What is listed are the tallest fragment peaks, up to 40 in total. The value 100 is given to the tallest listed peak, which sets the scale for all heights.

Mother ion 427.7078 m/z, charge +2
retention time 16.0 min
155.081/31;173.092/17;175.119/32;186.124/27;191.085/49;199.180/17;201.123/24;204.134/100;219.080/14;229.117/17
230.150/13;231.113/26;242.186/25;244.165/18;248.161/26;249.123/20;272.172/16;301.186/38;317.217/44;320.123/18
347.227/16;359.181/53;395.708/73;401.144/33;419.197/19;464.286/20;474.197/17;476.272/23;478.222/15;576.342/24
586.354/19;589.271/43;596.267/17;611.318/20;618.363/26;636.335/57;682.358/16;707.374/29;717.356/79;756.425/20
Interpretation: M(ox)AGDFLGK
Chance of being right: 99%
Next best: none
Error: +0.8 ppm
Matched intensity: 42%
Bonds covered: 5 of 7
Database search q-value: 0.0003
Order not shown by the fragments: G3-D4, G7-K8
Marked peaks: 204.134 y2; 395.708 prec-CH4SO²⁺; 636.335 y6; 191.085 a2; 317.217 y3; 155.081 b2-CH4SO; 707.374 y7; 186.124 y2-H2O; 464.286 y4; 419.197 prec-NH3²⁺; 320.123 internal GDF; 474.197 b5-CH4SO; 219.080 b2

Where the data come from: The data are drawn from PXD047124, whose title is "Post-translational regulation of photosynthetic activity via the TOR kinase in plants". Organism(s): Nicotiana benthamiana. Experimental condition: material: leaf; treatment: biotin labelling; extract: streptavidin enrichment of biotinylated proteins. Enzyme used for proteolysis: trypsin. How were the spectra acquired? On Q Exactive, using HCD.